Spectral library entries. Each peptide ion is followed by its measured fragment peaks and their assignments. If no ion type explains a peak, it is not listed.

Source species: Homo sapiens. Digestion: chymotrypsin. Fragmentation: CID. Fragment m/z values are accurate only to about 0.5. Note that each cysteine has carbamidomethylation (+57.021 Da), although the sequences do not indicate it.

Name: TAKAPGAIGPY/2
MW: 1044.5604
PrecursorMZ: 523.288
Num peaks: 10
279.2 10 y2
336.3 17 y3
372.2 9 b4
449.3 21 y4
514.3 100 precursor-H2O^2+
674.3 14 y7
710.4 21 b8
745.4 10 y8
767.5 11 b9
873.5 12 y9
Probability correct: 0.99

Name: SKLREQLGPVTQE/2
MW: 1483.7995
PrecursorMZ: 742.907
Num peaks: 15
377.1 24 y3
573.3 37 y5
614.3 20 b5
630.3 63 y6
631.5 18 y6 13C
669.5 94 b12^2+
724.5 31 b6-H2O
725.4 75 b6-NH3 or y7-H2O
733.7 67 precursor-H2O^2+
855.5 91 b7
856.6 17 b7 13C
912.6 54 b8
1108.7 100 b10
1109.6 27 b10 13C
1209.7 23 b11
Probability correct: 0.99

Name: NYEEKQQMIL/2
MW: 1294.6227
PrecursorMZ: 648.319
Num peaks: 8
582.8 100 b9^2+
639.1 47 precursor-H2O^2+
889.5 12 y7
920.4 12 b7
1018.5 19 y8
1019.5 13 y8 13C
1051.5 38 b8
1052.5 15 b8 13C
Probability correct: 0.99

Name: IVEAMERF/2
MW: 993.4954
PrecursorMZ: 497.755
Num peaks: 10
185.2 14 a2
213.2 22 b2
385.2 11 a4
489.0 100 precursor-H2O^2+
582.3 13 y4
653.4 15 y5
764.3 20 y6-H2O
782.4 65 y6
829.4 13 b7
863.5 33 y7-H2O
Probability correct: 0.99